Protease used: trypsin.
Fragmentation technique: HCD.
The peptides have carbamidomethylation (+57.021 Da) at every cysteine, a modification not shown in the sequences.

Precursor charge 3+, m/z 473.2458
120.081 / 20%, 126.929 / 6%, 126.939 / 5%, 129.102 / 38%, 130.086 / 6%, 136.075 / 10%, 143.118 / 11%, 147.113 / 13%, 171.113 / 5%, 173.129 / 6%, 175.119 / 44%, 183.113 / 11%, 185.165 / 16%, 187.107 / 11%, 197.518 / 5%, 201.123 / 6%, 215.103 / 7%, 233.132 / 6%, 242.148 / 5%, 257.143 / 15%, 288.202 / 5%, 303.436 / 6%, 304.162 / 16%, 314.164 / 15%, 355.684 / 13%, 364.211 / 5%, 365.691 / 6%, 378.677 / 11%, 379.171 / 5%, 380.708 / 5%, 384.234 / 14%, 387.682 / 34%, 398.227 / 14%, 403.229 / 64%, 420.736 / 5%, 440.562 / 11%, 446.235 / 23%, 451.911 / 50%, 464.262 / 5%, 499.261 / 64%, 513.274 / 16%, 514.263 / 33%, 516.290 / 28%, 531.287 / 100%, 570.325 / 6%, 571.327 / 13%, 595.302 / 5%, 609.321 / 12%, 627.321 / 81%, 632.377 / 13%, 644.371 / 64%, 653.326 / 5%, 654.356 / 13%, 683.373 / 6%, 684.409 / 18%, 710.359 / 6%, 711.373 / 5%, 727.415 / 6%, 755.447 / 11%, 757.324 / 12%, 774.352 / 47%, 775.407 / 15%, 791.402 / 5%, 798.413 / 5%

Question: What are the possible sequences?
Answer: RLNDQM(+15.99)IQVER (prob. 99%)

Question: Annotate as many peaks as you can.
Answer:
  175.119 y1
  242.148 int IQ
  257.143 y4-H2O++
  304.162 y2
  314.164 b5++
  378.677 b6-H2O++
  379.171 b6-NH3++
  384.234 b3
  387.682 b6++
  403.229 y3
  451.911 precursor-CH4SO+++
  499.261 b4
  513.274 y4-H2O
  514.263 y4-NH3
  531.287 y4
  627.321 b5
  644.371 y5
  710.359 b6-CH4SO
  757.324 b6-NH3
  774.352 b6
  791.402 y6

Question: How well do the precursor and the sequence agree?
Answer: The deviation from the calculated m/z of 473.2454 is +0.9 ppm.

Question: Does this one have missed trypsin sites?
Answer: Missed after R1; count 1.

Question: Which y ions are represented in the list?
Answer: y1, y2, y3, y4, y5 and y6.